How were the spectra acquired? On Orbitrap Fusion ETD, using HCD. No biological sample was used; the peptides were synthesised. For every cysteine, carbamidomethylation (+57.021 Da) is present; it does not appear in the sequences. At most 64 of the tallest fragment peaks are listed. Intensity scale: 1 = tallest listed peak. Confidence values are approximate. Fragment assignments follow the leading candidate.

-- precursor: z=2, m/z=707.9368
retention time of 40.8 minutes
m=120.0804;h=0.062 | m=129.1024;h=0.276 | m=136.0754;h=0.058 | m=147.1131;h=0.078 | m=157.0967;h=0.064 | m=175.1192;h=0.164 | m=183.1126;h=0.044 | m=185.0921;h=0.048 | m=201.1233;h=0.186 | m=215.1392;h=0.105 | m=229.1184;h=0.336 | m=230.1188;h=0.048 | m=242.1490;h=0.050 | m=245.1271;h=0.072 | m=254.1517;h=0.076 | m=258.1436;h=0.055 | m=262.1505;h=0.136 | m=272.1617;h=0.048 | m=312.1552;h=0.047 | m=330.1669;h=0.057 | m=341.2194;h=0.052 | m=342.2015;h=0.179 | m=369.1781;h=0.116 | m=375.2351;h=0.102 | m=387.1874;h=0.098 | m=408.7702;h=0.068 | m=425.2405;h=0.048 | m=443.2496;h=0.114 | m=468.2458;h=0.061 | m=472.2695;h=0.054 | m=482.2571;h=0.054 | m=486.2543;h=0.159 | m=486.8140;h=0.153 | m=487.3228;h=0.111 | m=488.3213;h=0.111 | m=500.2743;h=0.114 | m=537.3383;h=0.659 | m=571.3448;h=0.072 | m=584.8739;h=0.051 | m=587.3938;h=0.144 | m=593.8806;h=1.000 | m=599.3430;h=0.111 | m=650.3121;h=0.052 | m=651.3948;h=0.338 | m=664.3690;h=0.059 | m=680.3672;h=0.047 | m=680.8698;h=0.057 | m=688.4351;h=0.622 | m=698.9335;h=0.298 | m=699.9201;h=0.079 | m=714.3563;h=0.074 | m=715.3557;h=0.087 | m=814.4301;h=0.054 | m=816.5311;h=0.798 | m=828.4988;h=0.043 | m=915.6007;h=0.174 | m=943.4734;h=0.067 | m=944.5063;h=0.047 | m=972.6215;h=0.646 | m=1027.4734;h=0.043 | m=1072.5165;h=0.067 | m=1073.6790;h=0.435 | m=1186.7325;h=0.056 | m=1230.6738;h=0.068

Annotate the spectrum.
593.88	y11++
816.53	y7+
537.34	y10++
972.62	y9+
688.44	y6+
1073.68	y10+
651.39	y12++
229.12	b2+
698.93	p-H2O++
129.10	GV-CO internal
201.12	a2+
342.20	b3+
915.60	y8+
175.12	y1+
486.81	y9++
587.39	y5+
262.15	y2+
500.27	b5+
443.25	b4+
488.32	y4+
599.34	b6+
487.32	y9++ 13C
215.14	IT internal
375.24	y3+
387.19	DITG internal
254.15	ITG-H2O internal
571.34	a6+
245.13	y2-NH3+
408.77	y7++
157.10	GV internal
330.17	DIT internal
258.14	TGV internal
482.26	b5-H2O+
584.87	y11-H2O++
272.16	ITG internal
425.24	b4-H2O+
230.12	b2+ 13C
312.16	DIT-H2O internal

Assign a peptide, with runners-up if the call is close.
LDITGVKTVLISR
Assignment confidence: near certain, 99%